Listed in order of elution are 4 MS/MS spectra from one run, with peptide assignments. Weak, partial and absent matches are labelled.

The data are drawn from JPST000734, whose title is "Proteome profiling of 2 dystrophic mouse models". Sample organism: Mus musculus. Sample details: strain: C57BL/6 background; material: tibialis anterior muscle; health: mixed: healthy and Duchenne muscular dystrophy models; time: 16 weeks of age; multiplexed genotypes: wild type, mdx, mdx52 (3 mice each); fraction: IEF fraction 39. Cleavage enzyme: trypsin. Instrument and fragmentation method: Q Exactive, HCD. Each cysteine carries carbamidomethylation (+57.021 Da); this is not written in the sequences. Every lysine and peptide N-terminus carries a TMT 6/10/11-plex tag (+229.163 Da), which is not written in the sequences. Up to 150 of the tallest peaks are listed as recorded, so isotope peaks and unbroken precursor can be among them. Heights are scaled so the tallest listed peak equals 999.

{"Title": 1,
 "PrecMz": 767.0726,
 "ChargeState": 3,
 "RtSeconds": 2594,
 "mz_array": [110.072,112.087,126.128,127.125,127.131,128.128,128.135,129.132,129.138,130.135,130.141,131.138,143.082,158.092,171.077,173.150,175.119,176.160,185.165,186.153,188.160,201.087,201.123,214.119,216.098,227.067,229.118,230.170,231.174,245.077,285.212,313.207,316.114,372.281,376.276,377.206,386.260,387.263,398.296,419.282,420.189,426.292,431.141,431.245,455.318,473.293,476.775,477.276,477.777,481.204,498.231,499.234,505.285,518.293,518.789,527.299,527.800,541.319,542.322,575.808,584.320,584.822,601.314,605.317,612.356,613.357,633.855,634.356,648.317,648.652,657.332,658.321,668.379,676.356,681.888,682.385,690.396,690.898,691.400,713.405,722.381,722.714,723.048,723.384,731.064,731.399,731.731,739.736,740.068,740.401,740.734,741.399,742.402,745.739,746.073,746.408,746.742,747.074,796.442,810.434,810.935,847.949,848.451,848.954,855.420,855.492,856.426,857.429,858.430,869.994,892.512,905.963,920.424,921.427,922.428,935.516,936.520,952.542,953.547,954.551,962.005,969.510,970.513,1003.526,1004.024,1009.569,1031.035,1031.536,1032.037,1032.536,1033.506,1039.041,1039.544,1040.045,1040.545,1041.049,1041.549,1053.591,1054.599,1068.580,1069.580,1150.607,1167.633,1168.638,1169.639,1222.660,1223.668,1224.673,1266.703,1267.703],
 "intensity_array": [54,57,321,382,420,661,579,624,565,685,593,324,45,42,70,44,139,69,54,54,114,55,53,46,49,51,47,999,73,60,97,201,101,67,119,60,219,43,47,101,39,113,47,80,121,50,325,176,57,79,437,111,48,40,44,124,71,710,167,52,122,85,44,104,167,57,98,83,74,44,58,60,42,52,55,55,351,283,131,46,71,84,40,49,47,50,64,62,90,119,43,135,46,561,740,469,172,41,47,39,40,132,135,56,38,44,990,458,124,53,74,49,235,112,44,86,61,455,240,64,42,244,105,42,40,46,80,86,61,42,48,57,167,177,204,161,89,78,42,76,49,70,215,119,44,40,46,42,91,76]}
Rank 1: M[Oxidation]LDAEDIVNTPKPD[Dehydrated]ER
Probability correct: 0.75
Other candidates: M[Oxidation]LDAEDIVNTPKPDE[Dehydrated]R [0.10]
The peaks do not settle the modification site.
Neutral mass: 2298.196 Da
What each peak is for the leading candidate:
mz,ion
175.12,y(1)
498.23,y(4)
855.49,y(5)
952.54,y(6)
476.78,y(6)^2
1053.59,y(7)
527.30,y(7)^2
1167.63,y(8)
584.32,y(8)^2
1266.70,y(9)
633.86,y(9)^2
690.40,y(10)^2
847.95,y(13)^2
962.01,y(15)^2
377.21,b(1)
605.32,b(3)
676.36,b(4)
920.42,b(6)
1033.51,b(7)
158.09,y(1)-NH3
481.20,y(4)-NH3
935.52,y(6)-NH3
518.29,y(7)-H2O^2
518.79,y(7)-NH3^2
1150.61,y(8)-NH3
575.81,y(8)-NH3^2
681.89,y(10)-NH3^2
426.29,b(2)-CH4SO
541.32,b(3)-CH4SO
612.36,b(4)-CH4SO
741.40,b(5)-CH4SO
856.43,b(6)-CH4SO
969.51,b(7)-CH4SO
1068.58,b(8)-CH4SO
745.74,precursor-CH4SO^3
316.11,internal-DAE
431.14,internal-DAED
112.09,imm. R-NH3
230.17,whole tag
126.13,reporter ion
127.13,reporter ion
127.13,reporter ion
128.13,reporter ion
128.14,reporter ion
129.13,reporter ion
129.14,reporter ion
130.14,reporter ion
130.14,reporter ion
131.14,reporter ion
231.17,whole tag iso1
477.28,y(6)^2 iso1
477.78,y(6)^2 iso2
499.23,y(4) iso1
527.80,y(7)^2 iso1
542.32,b(3)-CH4SO iso1
584.82,y(8)^2 iso1
613.36,b(4)-CH4SO iso1
634.36,y(9)^2 iso1
682.39,y(10)-NH3^2 iso1
690.90,y(10)^2 iso1
691.40,y(10)^2 iso2
742.40,b(5)-CH4SO iso1
746.07,precursor-CH4SO^3 iso1
746.41,precursor-CH4SO^3 iso2
746.74,precursor-CH4SO^3 iso3
848.45,y(13)^2 iso1
848.95,y(13)^2 iso2
857.43,b(6)-CH4SO iso1
858.43,b(6)-CH4SO iso2
921.43,b(6) iso1
922.43,b(6) iso2
936.52,y(6)-NH3 iso1
953.55,y(6) iso1
954.55,y(6) iso2
970.51,b(7)-CH4SO iso1
1054.60,y(7) iso1
1069.58,b(8)-CH4SO iso1
1168.64,y(8) iso1
1169.64,y(8) iso2
1267.70,y(9) iso1

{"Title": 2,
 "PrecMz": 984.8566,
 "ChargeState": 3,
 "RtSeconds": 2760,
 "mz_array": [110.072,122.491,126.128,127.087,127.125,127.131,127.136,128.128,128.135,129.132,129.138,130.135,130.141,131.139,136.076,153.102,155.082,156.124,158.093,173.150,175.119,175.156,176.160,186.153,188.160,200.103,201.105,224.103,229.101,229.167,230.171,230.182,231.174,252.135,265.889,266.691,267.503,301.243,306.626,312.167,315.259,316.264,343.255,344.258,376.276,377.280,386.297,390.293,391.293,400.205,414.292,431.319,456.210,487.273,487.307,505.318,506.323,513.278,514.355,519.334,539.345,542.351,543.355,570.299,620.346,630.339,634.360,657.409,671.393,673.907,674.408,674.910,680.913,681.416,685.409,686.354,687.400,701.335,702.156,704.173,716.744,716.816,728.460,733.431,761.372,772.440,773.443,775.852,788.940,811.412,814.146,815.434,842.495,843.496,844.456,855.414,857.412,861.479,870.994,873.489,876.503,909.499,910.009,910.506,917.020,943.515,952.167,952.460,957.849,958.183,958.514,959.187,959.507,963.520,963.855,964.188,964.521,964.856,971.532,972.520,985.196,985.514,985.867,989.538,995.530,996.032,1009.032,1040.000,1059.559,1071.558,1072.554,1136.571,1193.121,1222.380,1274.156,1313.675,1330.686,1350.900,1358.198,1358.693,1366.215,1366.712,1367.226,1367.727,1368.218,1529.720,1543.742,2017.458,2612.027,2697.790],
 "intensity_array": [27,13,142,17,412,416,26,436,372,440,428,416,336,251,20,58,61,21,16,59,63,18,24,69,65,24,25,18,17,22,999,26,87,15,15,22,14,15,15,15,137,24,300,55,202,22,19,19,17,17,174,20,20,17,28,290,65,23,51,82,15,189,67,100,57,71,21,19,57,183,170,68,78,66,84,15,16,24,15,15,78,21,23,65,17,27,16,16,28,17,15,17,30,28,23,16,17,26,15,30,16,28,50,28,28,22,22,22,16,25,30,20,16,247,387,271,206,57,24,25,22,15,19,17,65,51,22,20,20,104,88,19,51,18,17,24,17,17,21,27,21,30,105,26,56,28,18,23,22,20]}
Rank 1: LAQE[Methyl]STM[Oxidation]DVE[Methyl]NDKQQLDEK
Probability correct: 0.70
Other candidates: LAQE[Methyl]STM[Oxidation]DVEND[Methyl]KQQLDEK [0.15]; anything else [0.15]
The peaks do not settle the modification site.
Neutral mass: 2951.548 Da
What each peak is for the leading candidate:
mz,ion
376.28,y(1)
505.32,y(2)
620.35,y(3)
733.43,y(4)
673.91,y(7)^2
909.50,y(11)^2
343.26,b(1)
414.29,b(2)
542.35,b(3)
685.41,b(4)
772.44,b(5)
873.49,b(6)
487.31,y(2)-H2O
844.46,y(5)-NH3
971.53,y(6)-H2O
972.52,y(6)-NH3
1071.56,b(8)-CH4SO
1313.68,b(10)-CH4SO
315.26,a(1)
386.30,a(2)
514.36,a(3)
963.52,precursor-CH4SO^3
230.17,whole tag
126.13,reporter ion
127.13,reporter ion
127.13,reporter ion
127.14,reporter ion
128.13,reporter ion
128.14,reporter ion
129.13,reporter ion
129.14,reporter ion
130.14,reporter ion
130.14,reporter ion
131.14,reporter ion
231.17,whole tag iso1
316.26,a(1) iso1
344.26,b(1) iso1
377.28,y(1) iso1
506.32,y(2) iso1
543.36,b(3) iso1
674.41,y(7)^2 iso1
674.91,y(7)^2 iso2
773.44,b(5) iso1
963.86,precursor-CH4SO^3 iso1
964.19,precursor-CH4SO^3 iso2
964.52,precursor-CH4SO^3 iso3
1072.55,b(8)-CH4SO iso1

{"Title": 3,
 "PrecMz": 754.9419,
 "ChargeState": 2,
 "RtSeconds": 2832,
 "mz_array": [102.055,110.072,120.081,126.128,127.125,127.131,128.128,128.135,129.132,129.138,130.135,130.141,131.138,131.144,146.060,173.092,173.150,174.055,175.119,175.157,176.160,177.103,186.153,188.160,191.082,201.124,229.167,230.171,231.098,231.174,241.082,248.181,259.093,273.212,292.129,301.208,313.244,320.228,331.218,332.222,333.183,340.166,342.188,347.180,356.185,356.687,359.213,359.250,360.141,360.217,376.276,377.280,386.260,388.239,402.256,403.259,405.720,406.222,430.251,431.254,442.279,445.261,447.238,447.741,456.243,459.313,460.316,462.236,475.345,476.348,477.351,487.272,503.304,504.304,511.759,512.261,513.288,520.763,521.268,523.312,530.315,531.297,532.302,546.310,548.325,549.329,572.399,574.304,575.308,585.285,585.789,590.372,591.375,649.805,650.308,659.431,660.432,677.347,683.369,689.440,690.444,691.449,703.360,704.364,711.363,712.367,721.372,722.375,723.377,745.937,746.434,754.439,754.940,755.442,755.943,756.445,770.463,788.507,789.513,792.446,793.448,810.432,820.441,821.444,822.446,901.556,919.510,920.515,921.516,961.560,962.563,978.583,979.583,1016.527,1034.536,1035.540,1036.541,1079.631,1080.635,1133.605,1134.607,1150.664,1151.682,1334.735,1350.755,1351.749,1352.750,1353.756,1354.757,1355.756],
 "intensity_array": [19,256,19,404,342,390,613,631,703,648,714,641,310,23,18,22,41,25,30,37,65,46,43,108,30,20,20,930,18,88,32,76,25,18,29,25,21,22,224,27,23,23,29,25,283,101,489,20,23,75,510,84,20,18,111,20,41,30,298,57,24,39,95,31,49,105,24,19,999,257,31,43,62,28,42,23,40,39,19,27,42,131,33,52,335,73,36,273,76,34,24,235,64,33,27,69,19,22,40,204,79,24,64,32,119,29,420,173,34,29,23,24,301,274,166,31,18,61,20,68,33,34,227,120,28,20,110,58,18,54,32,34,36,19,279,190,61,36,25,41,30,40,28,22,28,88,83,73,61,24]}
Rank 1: EATW[Trp->Kynurenin]VVDVK
Probability correct: 0.90
Molecular formula: C63[13C]8H115N13[15N]2O20
Precursor mass error: +2.7 ppm
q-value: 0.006
Neutral mass: 1507.869 Da
Order not fixed by the main ion series: none
What each peak is:
mz,ion
376.28,y(1)
475.35,y(2)
590.37,y(3)
689.44,y(4)
788.51,y(5)
978.58,y(6)
1079.63,y(7)
1150.66,y(8)
359.21,b(1)
430.25,b(2)
531.30,b(3)
721.37,b(4)
820.44,b(5)
919.51,b(6)
1034.54,b(7)
1133.61,b(8)
359.25,y(1)-NH3
961.56,y(6)-NH3
513.29,b(3)-H2O
703.36,b(4)-H2O
1016.53,b(7)-H2O
331.22,a(1)
402.26,a(2)
503.30,a(3)
792.45,a(5)
745.94,precursor-H2O^2
754.94,precursor^2
173.09,internal-AT
292.13,internal-TW[Trp->Kynurenin]
462.24,internal-ATW[Trp->Kynurenin]V
102.06,imm. E
230.17,whole tag
126.13,reporter ion
127.13,reporter ion
127.13,reporter ion
128.13,reporter ion
128.14,reporter ion
129.13,reporter ion
129.14,reporter ion
130.14,reporter ion
130.14,reporter ion
131.14,reporter ion
131.14,reporter ion
231.17,whole tag iso1
332.22,a(1) iso1
360.22,b(1) iso1
377.28,y(1) iso1
403.26,a(2) iso1
431.25,b(2) iso1
476.35,y(2) iso1
477.35,y(2) iso2
504.30,a(3) iso1
532.30,b(3) iso1
591.38,y(3) iso1
690.44,y(4) iso1
691.45,y(4) iso2
704.36,b(4)-H2O iso1
722.38,b(4) iso1
723.38,b(4) iso2
746.43,precursor-H2O^2 iso1
755.44,precursor^2 iso1
755.94,precursor^2 iso2
756.45,precursor^2 iso3
789.51,y(5) iso1
793.45,a(5) iso1
821.44,b(5) iso1
822.45,b(5) iso2
920.52,b(6) iso1
921.52,b(6) iso2
962.56,y(6)-NH3 iso1
979.58,y(6) iso1
1035.54,b(7) iso1
1036.54,b(7) iso2
1080.64,y(7) iso1
1134.61,b(8) iso1

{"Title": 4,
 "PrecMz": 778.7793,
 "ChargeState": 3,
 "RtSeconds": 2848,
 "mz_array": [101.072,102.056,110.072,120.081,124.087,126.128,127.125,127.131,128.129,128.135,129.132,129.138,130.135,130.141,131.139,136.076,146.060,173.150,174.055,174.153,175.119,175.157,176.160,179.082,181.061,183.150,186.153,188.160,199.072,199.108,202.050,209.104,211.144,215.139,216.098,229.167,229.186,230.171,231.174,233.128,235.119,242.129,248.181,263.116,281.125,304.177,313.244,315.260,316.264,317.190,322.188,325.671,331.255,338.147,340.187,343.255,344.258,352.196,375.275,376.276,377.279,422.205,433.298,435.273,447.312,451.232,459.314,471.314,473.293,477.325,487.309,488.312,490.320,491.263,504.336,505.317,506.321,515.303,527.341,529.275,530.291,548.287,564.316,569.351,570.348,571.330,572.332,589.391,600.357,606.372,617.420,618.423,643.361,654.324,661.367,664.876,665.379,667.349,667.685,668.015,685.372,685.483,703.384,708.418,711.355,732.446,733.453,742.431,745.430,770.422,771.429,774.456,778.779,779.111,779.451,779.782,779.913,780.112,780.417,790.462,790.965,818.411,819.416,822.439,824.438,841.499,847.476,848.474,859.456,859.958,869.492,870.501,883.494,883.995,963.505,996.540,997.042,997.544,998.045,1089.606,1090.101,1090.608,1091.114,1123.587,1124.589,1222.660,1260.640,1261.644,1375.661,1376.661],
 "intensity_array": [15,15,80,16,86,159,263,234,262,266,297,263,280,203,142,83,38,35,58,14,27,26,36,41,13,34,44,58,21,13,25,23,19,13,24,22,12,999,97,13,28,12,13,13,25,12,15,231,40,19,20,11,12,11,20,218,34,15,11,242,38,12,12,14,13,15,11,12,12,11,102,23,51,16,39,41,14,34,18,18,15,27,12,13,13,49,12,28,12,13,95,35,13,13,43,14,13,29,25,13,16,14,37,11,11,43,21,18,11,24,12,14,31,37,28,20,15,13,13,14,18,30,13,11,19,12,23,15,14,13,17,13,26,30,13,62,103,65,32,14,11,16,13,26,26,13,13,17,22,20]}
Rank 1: no confident match
Neutral mass: 2333.316 Da